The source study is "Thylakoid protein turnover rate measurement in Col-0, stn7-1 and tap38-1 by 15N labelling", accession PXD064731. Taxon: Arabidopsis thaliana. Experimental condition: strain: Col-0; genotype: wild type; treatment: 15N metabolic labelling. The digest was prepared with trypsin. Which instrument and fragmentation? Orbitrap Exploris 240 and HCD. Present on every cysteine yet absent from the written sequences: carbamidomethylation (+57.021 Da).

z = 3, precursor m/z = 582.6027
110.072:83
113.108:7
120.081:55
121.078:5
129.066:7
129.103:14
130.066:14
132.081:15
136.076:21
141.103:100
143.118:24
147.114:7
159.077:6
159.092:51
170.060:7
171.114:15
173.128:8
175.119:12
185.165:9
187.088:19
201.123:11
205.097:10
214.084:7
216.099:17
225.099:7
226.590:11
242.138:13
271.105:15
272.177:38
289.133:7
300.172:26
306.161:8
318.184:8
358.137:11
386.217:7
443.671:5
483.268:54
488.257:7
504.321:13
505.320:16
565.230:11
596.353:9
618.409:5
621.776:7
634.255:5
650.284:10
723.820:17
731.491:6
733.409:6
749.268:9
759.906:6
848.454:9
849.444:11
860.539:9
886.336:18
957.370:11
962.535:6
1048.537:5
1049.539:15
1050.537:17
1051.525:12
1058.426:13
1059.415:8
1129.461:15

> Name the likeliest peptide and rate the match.
IWFGIATAHDFESHD
How sure: 99%
Runners-up: none

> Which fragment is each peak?
271.11 is y2, 358.14 is y3, 634.26 is y5, 749.27 is y6, 886.34 is y7, 443.67 is y7(2+), 957.37 is y8, 1058.43 is y9, 1129.46 is y10, 565.23 is y10(2+), 621.78 is y11(2+), 650.28 is y12(2+), 723.82 is y13(2+), 300.17 is b2, 272.18 is a2, 318.18 is internal-FGI, 110.07 is imm. H, 120.08 is imm. F, 159.09 is imm. W

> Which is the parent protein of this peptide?
Photosystem I P700 chlorophyll a apoprotein A2 (psaB, P56767), residues 21 to 35 (shared; other genes: 1).

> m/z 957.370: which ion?
The signal at m/z 957.370 is annotated y8: the last 8 residues (AHDFESHD), charge 1+.

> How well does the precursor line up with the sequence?
Calculated m/z 582.6021 implies an error of +1.0 ppm.

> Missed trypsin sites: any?
No missed cleavages.